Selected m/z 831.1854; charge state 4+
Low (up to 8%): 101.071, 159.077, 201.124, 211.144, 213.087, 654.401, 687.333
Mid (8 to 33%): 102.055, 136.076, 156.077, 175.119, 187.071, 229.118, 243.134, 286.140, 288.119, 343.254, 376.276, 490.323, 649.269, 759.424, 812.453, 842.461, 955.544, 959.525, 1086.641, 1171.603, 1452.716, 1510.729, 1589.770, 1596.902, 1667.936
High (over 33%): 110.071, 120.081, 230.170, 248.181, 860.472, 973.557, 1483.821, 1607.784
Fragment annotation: y11 = 1607.78, b6 = 860.47, intact tag = 230.17, b7 = 973.56, H immonium = 110.07, F immonium = 120.08, b5 = 759.42, b6-H2O = 842.46, b2 = 490.32, y10 = 1510.73, y1 = 156.08, b1 = 343.25, b8 = 1086.64, ETG internal = 288.12, GE internal = 187.07, E immonium = 102.06, y11-H2O = 1589.77, b7-H2O = 955.54, LE internal = 243.13, EV internal = 229.12, GEV internal = 286.14, Q immonium = 101.07, TG internal = 159.08, EV-CO internal = 201.12, PD internal = 213.09, IP internal = 211.14
Best match: [TMT6plex]-IFPGDTILETGEVIPPM[Oxidation]K[TMT6plex]EFPDQHH [low] or [TMT6plex]-IFPGDTILETGEVIPPMK[TMT6plex]EFPDQH[Oxidation]H [very low] or [TMT6plex]-IFPGDTILETGEVIPPMK[TMT6plex]EFP[Oxidation]DQHH [very low]
Protein match: NADH dehydrogenase [ubiquinone] 1 beta subcomplex subunit 6 (NDUFB6, O95139); Species: Homo sapiens; Measured neutral mass: 3320.712 Da

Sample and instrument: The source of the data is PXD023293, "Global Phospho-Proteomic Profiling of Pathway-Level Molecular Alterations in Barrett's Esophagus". The sample originates from Homo sapiens. Sample details: material: esophageal biopsy; multiplexed: Barrett's esophagus, paired adjacent normal and non-Barrett's control biopsies. enzyme=trypsin. For these measurements the instrument was Q Exactive HF-X. Note that fragments of known charge are reported as if singly charged.